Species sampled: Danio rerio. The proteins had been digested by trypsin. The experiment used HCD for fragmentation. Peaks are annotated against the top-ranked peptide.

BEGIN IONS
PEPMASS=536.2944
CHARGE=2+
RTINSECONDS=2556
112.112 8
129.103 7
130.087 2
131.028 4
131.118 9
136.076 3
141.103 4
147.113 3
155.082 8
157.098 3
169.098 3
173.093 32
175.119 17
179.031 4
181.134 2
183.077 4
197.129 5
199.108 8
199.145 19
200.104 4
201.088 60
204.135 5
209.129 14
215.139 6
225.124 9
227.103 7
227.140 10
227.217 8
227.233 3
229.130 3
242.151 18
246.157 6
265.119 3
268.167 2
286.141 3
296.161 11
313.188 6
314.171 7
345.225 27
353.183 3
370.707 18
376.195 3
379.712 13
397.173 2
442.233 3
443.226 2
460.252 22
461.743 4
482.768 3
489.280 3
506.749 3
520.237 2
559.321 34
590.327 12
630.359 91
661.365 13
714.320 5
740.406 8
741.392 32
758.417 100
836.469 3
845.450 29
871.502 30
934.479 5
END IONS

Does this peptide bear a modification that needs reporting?
No, nothing to report.

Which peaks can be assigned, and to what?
[(175.119, "y1+ +R"), (246.157, "y2+ +A"), (345.225, "y3+ +V"), (460.252, "y4+ +D"), (559.321, "y5+ +V"), (630.359, "y6+ +A"), (758.417, "y7+ +Q"), (379.712, "y7++"), (871.502, "y8+ +I"), (201.088, "b2+ +AE"), (314.171, "b3+ +I"), (442.233, "b4+ +Q"), (229.130, "y2-NH3+"), (443.226, "y4-NH3+"), (740.406, "y7-H2O+"), (741.392, "y7-NH3+"), (370.707, "y7-H2O++"), (183.077, "b2-H2O+"), (296.161, "b3-H2O+"), (173.093, "a2+"), (200.104, "internal QA"), (242.151, "internal IQ"), (286.141, "internal AVD"), (313.188, "internal IQA")]

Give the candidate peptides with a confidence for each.
AEIQAVDVAR
Estimated confidence: 99%